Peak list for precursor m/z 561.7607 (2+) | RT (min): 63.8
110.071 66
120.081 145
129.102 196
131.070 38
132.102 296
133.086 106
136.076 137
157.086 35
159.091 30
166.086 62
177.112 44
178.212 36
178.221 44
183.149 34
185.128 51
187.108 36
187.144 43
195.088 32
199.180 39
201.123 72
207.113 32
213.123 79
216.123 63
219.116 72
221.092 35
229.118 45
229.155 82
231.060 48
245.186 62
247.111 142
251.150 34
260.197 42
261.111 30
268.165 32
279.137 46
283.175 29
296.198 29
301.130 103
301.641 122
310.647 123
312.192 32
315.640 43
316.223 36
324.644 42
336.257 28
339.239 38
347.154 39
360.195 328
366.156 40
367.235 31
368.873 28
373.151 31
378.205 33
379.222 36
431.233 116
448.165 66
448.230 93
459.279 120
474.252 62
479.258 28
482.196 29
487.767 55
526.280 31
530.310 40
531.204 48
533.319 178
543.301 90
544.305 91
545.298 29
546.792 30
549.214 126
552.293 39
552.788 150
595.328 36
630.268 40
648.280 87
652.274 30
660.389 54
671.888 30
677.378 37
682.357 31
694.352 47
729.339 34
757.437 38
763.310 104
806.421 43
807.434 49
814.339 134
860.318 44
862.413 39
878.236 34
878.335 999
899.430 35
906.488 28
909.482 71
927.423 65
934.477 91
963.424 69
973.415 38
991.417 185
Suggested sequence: HYM(+15.99)TVDDLL
Confidence: very high
Not ruled out: nothing close
Modifications: oxidation on M3; Molecular formula: C49H75N11O17S; Theoretical neutral mass: 1121.5063 Da; Intensity explained: 37%; Bonds covered: 7 of 8; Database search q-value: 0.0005; Protein match: Liprin-beta-1 (PPFIBP1, Q86W92); Protein positions: 751-759; Neutral mass: 1121.507 Da; Stretches of unproven order: H1-Y2
Ion assignments: b7 (878.335), y1 (132.102), b8 (991.417), imm Y (136.076), b7-CH4SO (814.339), b4 (549.214), b6 (763.310), b2 (301.130), b5 (648.280), a8 (963.424), b3 (448.165), imm H (110.071), b8-CH4SO (927.423), y2 (245.186), b4-H2O (531.204), b7-H2O (860.318), b5-H2O++ (315.640), b5++ (324.644), b5-H2O (630.268), b8-H2O (973.415), b6-H2O++ (373.151)

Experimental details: The sample was taken from Homo sapiens. Sample conditions: extract: HLA-I bound peptides (immunoprecipitation). The peptides were analyzed without enzymatic digestion. Spectra from Orbitrap Fusion Lumos, fragmentation method HCD.